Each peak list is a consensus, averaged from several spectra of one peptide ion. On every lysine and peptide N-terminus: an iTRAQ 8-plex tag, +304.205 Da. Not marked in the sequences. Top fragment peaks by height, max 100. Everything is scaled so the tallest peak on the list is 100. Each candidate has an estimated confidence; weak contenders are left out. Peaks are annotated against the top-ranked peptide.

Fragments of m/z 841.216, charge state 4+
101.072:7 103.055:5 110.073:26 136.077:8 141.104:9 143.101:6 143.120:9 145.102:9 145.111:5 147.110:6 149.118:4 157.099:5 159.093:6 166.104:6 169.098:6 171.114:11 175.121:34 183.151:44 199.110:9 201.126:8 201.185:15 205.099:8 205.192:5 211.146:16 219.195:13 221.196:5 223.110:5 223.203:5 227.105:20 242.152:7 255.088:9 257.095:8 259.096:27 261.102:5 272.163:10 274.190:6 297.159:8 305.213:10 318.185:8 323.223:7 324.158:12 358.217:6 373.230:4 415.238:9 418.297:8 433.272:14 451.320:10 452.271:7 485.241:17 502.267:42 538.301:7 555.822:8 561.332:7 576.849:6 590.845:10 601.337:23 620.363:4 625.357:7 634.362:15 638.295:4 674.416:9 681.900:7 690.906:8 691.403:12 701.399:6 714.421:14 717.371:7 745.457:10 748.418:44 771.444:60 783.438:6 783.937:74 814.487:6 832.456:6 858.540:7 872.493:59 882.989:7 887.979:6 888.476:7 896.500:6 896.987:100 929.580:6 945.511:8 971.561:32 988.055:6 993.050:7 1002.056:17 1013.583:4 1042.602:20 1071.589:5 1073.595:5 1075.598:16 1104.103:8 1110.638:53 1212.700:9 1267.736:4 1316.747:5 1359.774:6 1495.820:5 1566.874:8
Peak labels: y1 at 175.12, y4 at 502.27, y5 at 601.34, y6 at 714.42, y7 at 771.44, y8 at 872.49, y9 at 971.56, y10 at 1042.60, y12 at 1212.70, y13 at 1359.77, b1 at 433.27, b3 at 561.33, b4 at 674.42, b5 at 745.46, b6 at 858.54, b7 at 929.58, b10++ at 590.85, b11++ at 634.36, b12++ at 690.91, b13 at 1495.82, b13++ at 748.42, b14 at 1566.87, b14++ at 783.94, b15++ at 832.46, b16++ at 896.99, b17++ at 945.51, b18++ at 1002.06, b19++ at 1075.60, b20++ at 1104.10, y4-NH3 at 485.24, b11-H2O++ at 625.36, b12-H2O++ at 681.90, b16-H2O++ at 887.98, b16-NH3++ at 888.48, b18-H2O++ at 993.05, internal AP-CO at 141.10, internal GI-CO at 143.12, internal AP at 169.10, internal GI at 171.11, internal PI-CO at 183.15, internal PT at 199.11, internal SI at 201.13, internal FG at 205.10, internal PI at 211.15, internal PE at 227.11, internal AGI at 242.15, internal AVT at 272.16, internal IFG at 318.19, internal PEP at 324.16, internal PIF at 358.22, internal PIFG at 415.24, immonium Q at 101.07, immonium H at 110.07, intact tag at 305.21, b12++ isotope at 691.40
Proposed peptides: {"QAGIALAGGHSIDAPEPIFGLAVTGIVPTER": "99%"}
Mods: only the fixed ones | Calculated mass: 3360.8348 Da | Backbone bonds with an ion: 25 of 30 | Protein: Selenide, water dikinase (selD, P16456) | Residues: 131-161

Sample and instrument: The biological material was derived from Escherichia coli. Method used for fragmentation: HCD.